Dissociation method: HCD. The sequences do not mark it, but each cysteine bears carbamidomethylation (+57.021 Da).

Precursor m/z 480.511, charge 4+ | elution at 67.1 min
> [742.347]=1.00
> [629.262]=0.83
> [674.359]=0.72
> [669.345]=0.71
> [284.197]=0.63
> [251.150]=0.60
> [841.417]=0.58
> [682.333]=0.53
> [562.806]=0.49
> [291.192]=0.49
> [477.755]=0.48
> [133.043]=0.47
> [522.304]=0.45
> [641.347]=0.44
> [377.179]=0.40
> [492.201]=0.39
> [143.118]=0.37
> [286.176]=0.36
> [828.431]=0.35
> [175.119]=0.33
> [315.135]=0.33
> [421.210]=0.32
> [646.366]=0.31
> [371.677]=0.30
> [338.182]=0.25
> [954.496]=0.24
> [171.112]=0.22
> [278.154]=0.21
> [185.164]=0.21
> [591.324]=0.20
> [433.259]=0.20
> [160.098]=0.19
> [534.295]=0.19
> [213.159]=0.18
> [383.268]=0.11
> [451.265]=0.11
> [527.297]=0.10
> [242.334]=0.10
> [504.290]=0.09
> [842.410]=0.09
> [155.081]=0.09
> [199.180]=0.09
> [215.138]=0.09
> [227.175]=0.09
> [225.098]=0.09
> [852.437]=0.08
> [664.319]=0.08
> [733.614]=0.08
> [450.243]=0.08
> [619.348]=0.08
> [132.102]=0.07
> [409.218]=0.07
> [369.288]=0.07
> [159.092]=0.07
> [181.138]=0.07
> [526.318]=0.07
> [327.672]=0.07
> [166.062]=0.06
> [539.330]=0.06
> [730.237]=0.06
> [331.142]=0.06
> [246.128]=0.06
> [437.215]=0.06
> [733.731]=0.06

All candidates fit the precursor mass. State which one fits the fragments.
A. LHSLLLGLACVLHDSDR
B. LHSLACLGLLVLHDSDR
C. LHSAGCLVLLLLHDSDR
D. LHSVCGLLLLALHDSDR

Option B, LHSLACLGLLVLHDSDR. Matched b and y ion counts: 12 for A, 20 for B, 10 for C and 9 for D.

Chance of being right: 99%
Marked peaks:
Imm-C(cam) 133.043
int(LG-CO) 143.118
int(LG) 171.112
y1+ 175.119
int(LV-CO) 185.164
int(LL-CO) 199.180
int(LV) 213.159
int(HS) 225.098
int(LL) 227.175
b2+ 251.150
int(LGL) 284.197
y5++ 315.135
int(CLG) 331.142
b3+ 338.182
y6++ 371.677
y3+ 377.179
int(HSLA) 409.218
y7++ 421.210
b4-H2O+ 433.259
b4+ 451.265
y8++ 477.755
y4+ 492.201
b5-H2O+ 504.290
b5+ 522.304
y9++ 534.295
y10++ 562.806
y11++ 619.348
y5+ 629.262
b6-H2O+ 664.319
b6+ 682.333
y6+ 742.347
y7+ 841.417
b8+ 852.437
y8+ 954.496